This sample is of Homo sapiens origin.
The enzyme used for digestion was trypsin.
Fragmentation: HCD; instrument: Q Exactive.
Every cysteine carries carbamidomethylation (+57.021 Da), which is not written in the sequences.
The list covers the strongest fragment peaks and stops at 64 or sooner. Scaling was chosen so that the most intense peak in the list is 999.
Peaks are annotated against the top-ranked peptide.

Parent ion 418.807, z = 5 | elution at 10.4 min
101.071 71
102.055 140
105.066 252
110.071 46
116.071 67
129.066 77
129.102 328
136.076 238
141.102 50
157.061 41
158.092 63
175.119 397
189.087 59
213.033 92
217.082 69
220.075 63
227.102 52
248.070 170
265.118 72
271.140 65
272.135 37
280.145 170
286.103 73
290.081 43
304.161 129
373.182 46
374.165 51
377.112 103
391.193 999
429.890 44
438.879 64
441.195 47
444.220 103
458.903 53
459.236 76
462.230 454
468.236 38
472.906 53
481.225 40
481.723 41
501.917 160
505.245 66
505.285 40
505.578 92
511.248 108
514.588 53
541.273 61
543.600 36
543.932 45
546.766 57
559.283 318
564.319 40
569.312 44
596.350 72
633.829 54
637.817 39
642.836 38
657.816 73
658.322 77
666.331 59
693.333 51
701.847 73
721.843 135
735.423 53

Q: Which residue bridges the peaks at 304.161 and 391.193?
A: The spacing comes out at 87.032. That corresponds to serine (S), residue mass 87.032.

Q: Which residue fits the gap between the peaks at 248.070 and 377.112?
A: Peak-to-peak difference 129.042; matches glutamate (E), residue mass 129.043.

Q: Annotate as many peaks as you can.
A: y1 at 175.119; y2 at 304.161; y3 at 391.193; y4 at 462.230; y5 at 559.283; y5++ at 280.145; b2 at 248.070; b3 at 377.112; b7++ at 441.195; b11++ at 637.817; b12++ at 666.331; b13++ at 701.847; b13+++ at 468.236; b14+++ at 511.248; b15+++ at 543.600; y1-NH3 at 158.092; y3-H2O at 373.182; y3-NH3 at 374.165; y4-H2O at 444.220; y5-H2O at 541.273; y5-H2O++ at 271.140; b12-NH3++ at 657.816; b13-NH3++ at 693.333; a2 at 220.075; internal AG-CO at 101.071; internal AG at 129.066; internal SE-CO at 189.087; internal SE at 217.082; internal EP at 227.102; internal CE at 290.081; internal YKGR at 505.285; E immonium at 102.055; Y immonium at 136.076; b15+++ 13C at 543.932; b12-NH3++ 13C at 658.322

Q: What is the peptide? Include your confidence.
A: SCEYKGRPPKAGAEPASER
P(correct): 99%

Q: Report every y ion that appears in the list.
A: y1, y2, y3, y4 and y5.

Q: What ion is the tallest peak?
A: Identity of m/z 391.193: y3 - the last 3 residues (SER), charge 1+.

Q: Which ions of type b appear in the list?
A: b2, b3, b7, b11, b12, b13, b14 and b15.